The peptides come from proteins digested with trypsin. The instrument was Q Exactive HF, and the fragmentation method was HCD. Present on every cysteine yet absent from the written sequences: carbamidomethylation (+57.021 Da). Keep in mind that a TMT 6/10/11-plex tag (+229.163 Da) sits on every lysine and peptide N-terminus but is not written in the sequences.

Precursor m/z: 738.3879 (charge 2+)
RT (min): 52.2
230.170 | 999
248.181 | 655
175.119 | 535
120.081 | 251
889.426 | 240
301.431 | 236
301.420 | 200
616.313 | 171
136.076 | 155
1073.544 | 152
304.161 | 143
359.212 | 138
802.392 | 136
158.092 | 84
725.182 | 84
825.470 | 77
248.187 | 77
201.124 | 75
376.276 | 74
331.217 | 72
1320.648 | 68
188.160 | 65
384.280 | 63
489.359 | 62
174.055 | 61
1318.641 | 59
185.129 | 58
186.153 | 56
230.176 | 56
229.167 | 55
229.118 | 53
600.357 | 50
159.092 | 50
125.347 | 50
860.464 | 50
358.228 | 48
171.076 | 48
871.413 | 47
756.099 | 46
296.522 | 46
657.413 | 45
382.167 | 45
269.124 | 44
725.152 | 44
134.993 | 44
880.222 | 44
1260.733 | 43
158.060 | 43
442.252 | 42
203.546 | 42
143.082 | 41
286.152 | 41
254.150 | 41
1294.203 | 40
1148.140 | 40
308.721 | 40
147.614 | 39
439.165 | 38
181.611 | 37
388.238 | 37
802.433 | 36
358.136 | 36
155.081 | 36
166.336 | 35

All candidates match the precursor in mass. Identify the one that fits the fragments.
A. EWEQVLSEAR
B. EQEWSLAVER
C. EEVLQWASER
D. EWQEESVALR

B, sequence EQEWSLAVER. b and y ions matched: 4 for A, 8 for B, 3 for C and 3 for D.

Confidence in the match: 0.99
Explained peaks:
230.170  whole tag
175.119  y_1
889.426  b_5
616.313  b_3
1073.544  b_7
304.161  y_2
359.212  b_1
802.392  b_4
158.092  y_1-NH3
331.217  a_1
159.092  W immonium
860.464  y_7
871.413  b_5-H2O
286.152  y_2-H2O